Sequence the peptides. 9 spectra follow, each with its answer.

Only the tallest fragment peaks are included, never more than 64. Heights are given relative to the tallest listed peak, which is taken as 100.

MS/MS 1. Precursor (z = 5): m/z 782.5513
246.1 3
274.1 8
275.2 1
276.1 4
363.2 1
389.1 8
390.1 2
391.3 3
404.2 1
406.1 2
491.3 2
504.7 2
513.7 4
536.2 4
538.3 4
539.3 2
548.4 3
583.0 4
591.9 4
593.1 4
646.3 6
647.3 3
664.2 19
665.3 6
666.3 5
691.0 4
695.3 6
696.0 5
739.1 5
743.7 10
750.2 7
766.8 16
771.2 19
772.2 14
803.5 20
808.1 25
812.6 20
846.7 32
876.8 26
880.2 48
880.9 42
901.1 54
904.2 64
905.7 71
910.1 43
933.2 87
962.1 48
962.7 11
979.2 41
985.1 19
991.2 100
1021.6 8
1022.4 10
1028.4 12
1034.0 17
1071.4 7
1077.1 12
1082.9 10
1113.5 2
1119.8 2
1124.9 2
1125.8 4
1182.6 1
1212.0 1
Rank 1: SWDFGAFQSSSATDSSMEEIFQHLMAYHQEASKR, 0.90
Fragment ions: 991.2 is y26 3+, 933.2 is y24 3+, 904.2 is y23 3+, 880.2 is y22 3+, 846.7 is y21 3+, 808.1 is y20 3+, 664.2 is b6, 1082.9 is b20 2+ or y28 3+, 389.1 is b3, 274.1 is b2, 750.2 is y18 3+, 646.3 is b6-H2O, 665.3 is b6 M+1, 593.1 is b5, 536.2 is b4, 246.1 is a2, 647.3 is b6-H2O M+1, 1113.5 is b10

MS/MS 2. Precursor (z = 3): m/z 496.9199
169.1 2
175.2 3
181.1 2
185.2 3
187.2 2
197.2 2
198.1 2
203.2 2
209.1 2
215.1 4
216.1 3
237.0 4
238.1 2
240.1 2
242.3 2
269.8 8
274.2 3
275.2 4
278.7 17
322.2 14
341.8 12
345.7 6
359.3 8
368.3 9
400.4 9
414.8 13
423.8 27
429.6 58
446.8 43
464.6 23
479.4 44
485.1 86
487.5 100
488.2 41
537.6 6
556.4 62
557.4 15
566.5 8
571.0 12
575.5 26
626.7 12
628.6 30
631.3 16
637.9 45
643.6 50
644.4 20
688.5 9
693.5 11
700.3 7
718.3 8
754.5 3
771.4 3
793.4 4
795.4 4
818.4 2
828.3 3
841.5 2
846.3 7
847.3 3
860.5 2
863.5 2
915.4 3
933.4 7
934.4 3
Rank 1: SDHGAYSQSPAIKK, 0.99
Fragment ions: 556.4 is y5, 429.6 is y8 2+ or y12 3+, 643.6 is y6, 423.8 is b8 2+, 575.5 is y11 2+, 644.4 is y6 M+1, 278.7 is y5 2+, 631.3 is b6, 557.4 is y5 M+1, 322.2 is y6 2+ or b3-H2O, 414.8 is b8-H2O 2+, 718.3 is b7, 700.3 is b7-H2O, 933.4 is b9, 846.3 is b8, 275.2 is y2, 754.5 is y7-NH3, 828.3 is b8-H2O, 185.2 is b2-H2O, 771.4 is y7, 915.4 is b9-H2O, 934.4 is b9 M+1, 847.3 is b8 M+1, 175.2 is a2, 841.5 is y8-NH3, 203.2 is b2

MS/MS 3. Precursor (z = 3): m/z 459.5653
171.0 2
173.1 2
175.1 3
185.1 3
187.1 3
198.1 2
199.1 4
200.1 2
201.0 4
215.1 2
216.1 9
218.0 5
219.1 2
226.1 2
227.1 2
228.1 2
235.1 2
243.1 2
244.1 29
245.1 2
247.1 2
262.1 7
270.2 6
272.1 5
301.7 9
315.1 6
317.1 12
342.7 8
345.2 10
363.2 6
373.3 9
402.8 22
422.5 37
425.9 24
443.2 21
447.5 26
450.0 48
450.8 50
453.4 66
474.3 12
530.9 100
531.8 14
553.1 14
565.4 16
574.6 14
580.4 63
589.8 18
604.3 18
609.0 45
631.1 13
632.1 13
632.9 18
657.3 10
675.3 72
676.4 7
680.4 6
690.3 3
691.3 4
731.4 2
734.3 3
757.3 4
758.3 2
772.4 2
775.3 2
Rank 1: C[Carbamidomethyl]GVSELEKEGLR, 0.99
Fragment ions: 530.9 is y9 2+, 580.4 is y10 2+, 609.0 is y11 2+, 422.5 is y7 2+, 443.2 is b8-H2O 2+, 474.3 is y4, 317.1 is b3, 345.2 is y3, 301.7 is y5 2+, 270.2 is y2-H2O, 218.0 is b2, 757.3 is b7-H2O, 175.1 is y1, 731.4 is y6, 758.3 is b7-H2O M+1, 775.3 is b7

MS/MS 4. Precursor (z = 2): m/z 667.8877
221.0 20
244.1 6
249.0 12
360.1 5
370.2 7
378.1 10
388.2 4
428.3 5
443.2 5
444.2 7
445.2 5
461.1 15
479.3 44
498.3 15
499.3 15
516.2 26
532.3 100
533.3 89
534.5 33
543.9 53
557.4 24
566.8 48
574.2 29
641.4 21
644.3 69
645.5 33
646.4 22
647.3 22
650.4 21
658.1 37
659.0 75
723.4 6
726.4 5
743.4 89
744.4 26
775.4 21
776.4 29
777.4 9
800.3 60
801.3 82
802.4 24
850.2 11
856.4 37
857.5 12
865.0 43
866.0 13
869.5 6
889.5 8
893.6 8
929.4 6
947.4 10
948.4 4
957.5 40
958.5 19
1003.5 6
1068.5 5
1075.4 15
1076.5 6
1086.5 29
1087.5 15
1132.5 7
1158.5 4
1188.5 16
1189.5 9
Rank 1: TFETIVKQQIK, 0.99
Fragment ions: 743.4 is y6, 801.3 is b7-H2O, 659.0 is p-H2O 2+, 644.3 is y5, 543.9 is y9 2+, 479.3 is y8 2+ or b4, 957.5 is y8, 856.4 is y7, 645.5 is y5 M+1, 574.2 is b5-H2O, 1086.5 is y9, 516.2 is y4, 744.4 is y6 M+1, 221.0 is a2, 958.5 is y8 M+1, 1188.5 is b10, 499.3 is y4-NH3, 1075.4 is b9, 1087.5 is y9 M+1, 498.3 is y4-H2O, 461.1 is b4-H2O, 857.5 is y7 M+1, 249.0 is b2, 947.4 is b8, 378.1 is b3, 1189.5 is b10 M+1, 370.2 is y3-H2O, 1076.5 is b9 M+1, 929.4 is b8-H2O, 726.4 is y6-NH3, 1068.5 is y9-H2O, 360.1 is b3-H2O, 948.4 is b8 M+1, 388.2 is y3

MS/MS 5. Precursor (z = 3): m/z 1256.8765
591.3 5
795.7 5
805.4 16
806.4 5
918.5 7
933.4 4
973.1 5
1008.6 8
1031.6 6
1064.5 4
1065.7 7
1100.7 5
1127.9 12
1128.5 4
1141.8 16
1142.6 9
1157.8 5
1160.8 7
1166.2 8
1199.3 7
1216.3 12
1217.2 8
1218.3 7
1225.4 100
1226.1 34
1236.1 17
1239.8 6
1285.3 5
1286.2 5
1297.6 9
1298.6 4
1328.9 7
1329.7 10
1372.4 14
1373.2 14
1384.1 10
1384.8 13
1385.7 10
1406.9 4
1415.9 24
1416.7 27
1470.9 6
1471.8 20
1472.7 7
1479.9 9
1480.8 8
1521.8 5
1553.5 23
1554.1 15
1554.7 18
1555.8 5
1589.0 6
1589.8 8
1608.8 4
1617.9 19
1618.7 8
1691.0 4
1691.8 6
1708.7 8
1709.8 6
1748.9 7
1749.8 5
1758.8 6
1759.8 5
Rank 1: SWDFGAFQSSSATDSSM[Oxidation]EEIFQHLMAYHQEASK, 0.90
Fragment ions: 1415.9 is y25 2+, 1553.5 is y27 2+, 1141.8 is y19 2+, 1372.4 is y24 2+ or b13, 1127.9 is y30 3+, 1479.9 is y26 2+, 1297.6 is y11-NH3, 1166.2 is y31 3+, 1589.8 is y13, 1328.9 is y23 2+, 1199.3 is y20 2+, 1589.0 is y28 2+, 1285.3 is y22 2+, 1691.0 is y30 2+, 1064.5 is y9, 1298.6 is y11-NH3 M+1, 933.4 is y8

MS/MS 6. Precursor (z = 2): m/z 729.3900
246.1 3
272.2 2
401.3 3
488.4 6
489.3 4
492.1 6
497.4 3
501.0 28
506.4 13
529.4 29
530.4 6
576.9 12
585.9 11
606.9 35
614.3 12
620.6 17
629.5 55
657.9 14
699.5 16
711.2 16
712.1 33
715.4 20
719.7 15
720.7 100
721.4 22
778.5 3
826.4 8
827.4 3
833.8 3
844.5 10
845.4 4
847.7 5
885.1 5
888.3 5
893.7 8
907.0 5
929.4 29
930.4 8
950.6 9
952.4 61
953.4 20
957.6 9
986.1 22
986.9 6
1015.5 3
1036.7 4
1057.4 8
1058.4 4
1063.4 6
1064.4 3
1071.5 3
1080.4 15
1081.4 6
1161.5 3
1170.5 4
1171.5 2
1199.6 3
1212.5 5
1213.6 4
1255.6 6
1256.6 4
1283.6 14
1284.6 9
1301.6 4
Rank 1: AEQEREGEKLIR, 0.99
Fragment ions: 720.7 is p-H2O 2+, 629.5 is y10 2+, 529.4 is y4, 929.4 is b8, 501.0 is y8 2+, 721.4 is p-NH3 2+, 715.4 is y6, 1283.6 is b11, 614.3 is b5, 585.9 is b10 2+, 844.5 is y7, 1284.6 is b11 M+1, 930.4 is b8 M+1, 1057.4 is b9, 826.4 is y7-H2O, 530.4 is y4 M+1, 1058.4 is b9 M+1, 1170.5 is b10, 845.4 is y7 M+1, 401.3 is y3, 1171.5 is b10 M+1

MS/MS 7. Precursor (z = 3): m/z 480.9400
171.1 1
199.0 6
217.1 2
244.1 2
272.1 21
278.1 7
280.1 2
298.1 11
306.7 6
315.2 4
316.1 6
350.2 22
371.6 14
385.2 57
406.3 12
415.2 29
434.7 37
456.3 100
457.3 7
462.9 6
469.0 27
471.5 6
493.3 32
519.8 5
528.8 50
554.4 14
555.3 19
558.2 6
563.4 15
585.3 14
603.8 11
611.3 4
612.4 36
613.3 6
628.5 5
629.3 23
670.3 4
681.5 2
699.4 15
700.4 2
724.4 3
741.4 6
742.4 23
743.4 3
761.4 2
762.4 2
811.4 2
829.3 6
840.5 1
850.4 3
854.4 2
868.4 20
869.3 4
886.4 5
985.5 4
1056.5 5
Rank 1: TIITSPESLNLPR, 0.95
Fragment ions: 385.2 is y3, 528.8 is b10 2+, 612.4 is y5, 415.2 is b8 2+ or y7 2+, 742.4 is b7, 350.2 is y6 2+, 272.1 is y2, 699.4 is y6, 585.3 is b11 2+, 371.6 is b7 2+, 406.3 is b8-H2O 2+ or y7-NH3 2+, 298.1 is b6-H2O 2+, 462.9 is b9-H2O 2+, 829.3 is b8, 306.7 is y5 2+, 1056.5 is b10, 519.8 is b10-H2O 2+, 670.3 is y12 2+, 724.4 is b7-H2O, 743.4 is b7 M+1, 700.4 is y6 M+1

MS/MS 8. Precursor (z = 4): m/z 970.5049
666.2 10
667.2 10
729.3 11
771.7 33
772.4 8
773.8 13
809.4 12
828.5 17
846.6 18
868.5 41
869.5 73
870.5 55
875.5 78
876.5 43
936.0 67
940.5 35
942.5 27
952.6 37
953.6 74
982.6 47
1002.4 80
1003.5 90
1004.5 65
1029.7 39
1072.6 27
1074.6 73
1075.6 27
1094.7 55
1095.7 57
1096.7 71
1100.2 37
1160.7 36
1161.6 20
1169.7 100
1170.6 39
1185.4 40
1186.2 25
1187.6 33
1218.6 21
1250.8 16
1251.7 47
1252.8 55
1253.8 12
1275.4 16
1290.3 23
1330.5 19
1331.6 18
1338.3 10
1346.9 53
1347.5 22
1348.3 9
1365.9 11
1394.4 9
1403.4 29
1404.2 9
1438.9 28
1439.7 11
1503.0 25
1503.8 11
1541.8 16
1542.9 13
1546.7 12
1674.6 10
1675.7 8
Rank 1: DVLKEEGVSFLINTFEGGGC[Carbamidomethyl]GQPSGILAQPTLLYLR, 0.90
Fragment ions: 1169.7 is b22 2+, 1003.5 is y8, 875.5 is y7, 1074.6 is y9, 1004.5 is y8 M+1, 1346.9 is b26 2+, 876.5 is y7 M+1, 1029.7 is y20 2+, 940.5 is b9-NH3 or b17 2+, 1187.6 is y10, 1403.4 is b27 2+, 1438.9 is b28 2+, 1075.6 is y9 M+1, 1503.0 is b29 2+, 1290.3 is b25 2+, 1330.5 is b12, 1275.4 is y24 2+, 1541.8 is y14, 1542.9 is y14 M+1, 666.2 is b12 2+

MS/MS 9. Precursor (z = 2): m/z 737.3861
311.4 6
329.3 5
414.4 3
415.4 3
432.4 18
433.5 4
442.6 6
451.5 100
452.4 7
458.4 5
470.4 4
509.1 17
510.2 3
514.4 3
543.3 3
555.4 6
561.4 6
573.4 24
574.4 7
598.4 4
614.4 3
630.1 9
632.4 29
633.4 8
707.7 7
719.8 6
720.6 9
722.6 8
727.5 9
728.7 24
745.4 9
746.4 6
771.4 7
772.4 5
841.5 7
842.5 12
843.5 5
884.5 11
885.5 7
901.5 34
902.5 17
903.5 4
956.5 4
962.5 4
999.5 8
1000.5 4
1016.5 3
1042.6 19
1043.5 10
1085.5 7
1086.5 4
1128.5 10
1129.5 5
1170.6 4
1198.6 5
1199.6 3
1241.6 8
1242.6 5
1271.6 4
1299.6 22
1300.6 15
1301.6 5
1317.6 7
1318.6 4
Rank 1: SKIEDIRAEQER, 0.99
Fragment ions: 451.5 is y7 2+, 901.5 is y7, 632.4 is y5, 728.7 is p-H2O 2+, 573.4 is b5 or y9 2+, 1299.6 is b11, 1042.6 is b9, 432.4 is y3, 509.1 is y8 2+, 902.5 is y7 M+1, 1300.6 is b11 M+1, 842.5 is b7, 884.5 is y7-NH3, 1043.5 is b9 M+1, 1128.5 is y9-NH3, 630.1 is y10 2+, 633.4 is y5 M+1, 1241.6 is y10-NH3, 999.5 is y8-NH3, 771.4 is y6-NH3, 561.4 is y4, 555.4 is b5-H2O, 311.4 is b3-H2O, 329.3 is b3, 1129.5 is y9-NH3 M+1, 458.4 is b4, 843.5 is b7 M+1, 1242.6 is y10-NH3 M+1, 433.5 is y3 M+1, 1000.5 is y8-NH3 M+1, 1170.6 is b10, 414.4 is y3-H2O, 1016.5 is y8, 543.3 is y4-H2O, 614.4 is y5-H2O

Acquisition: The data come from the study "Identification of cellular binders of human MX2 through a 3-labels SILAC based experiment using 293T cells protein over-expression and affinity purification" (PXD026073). The sample derives from Homo sapiens. The study searches for cellular proteins that bind the interferon-induced antiviral protein MX2 in human 293T cells. Tagged MX2, MX1, the MX2 R11-13A mutant, GFP or GFP fused to the MX2 amino-terminal domain, or empty vector were over-expressed in cells labelled by 3-plex SILAC, affinity purified, pooled and compared by binding protein ratios. SILAC-labelled 293T cells transfected with tagged constructs; streptavidin affinity purification; pooled samples on SDS-PAGE, in-gel trypsin digestion; nanoLC C18 reversed phase, Orbitrap Velos Pro, data-dependent Top20 CID. The protease here was trypsin. Note that the instrument was LTQ Orbitrap Velos. Fragment m/z values are accurate only to about 0.5.